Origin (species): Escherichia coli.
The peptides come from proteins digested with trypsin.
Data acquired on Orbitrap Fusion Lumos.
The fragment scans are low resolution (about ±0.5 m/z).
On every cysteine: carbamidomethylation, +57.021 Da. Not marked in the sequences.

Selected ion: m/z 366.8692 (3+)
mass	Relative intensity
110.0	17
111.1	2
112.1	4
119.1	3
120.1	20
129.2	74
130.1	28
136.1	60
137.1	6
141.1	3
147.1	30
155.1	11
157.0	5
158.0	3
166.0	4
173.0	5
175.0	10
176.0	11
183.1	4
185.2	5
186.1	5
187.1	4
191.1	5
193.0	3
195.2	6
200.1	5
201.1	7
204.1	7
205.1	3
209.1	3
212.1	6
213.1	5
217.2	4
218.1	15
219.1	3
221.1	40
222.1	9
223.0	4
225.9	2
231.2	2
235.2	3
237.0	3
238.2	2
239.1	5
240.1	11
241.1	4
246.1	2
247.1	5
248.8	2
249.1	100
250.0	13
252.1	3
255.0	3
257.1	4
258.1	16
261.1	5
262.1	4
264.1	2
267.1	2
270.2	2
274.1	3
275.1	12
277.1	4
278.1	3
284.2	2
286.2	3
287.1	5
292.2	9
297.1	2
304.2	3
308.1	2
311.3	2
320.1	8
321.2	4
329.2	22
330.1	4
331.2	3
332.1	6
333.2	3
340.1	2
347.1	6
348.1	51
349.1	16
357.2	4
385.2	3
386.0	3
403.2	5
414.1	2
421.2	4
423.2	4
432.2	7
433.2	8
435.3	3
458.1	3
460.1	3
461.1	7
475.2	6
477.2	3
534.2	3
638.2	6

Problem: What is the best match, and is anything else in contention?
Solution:
1. [Gln->pyro-Glu]-QHVIYKEAK | 99%

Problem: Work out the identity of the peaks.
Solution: b2 at 249.1; y1-H2O at 129.2; imm Y at 136.1; b3 at 348.1; a2 at 221.1; y1 at 147.1; y3-H2O at 329.2; imm H at 110.0; y2 at 218.1; b3 2+ at 175.0; a3 or y5 2+ at 320.1; b1 at 112.1

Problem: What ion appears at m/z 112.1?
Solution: m/z 112.1: b1, the first residue (Q), charge 1+.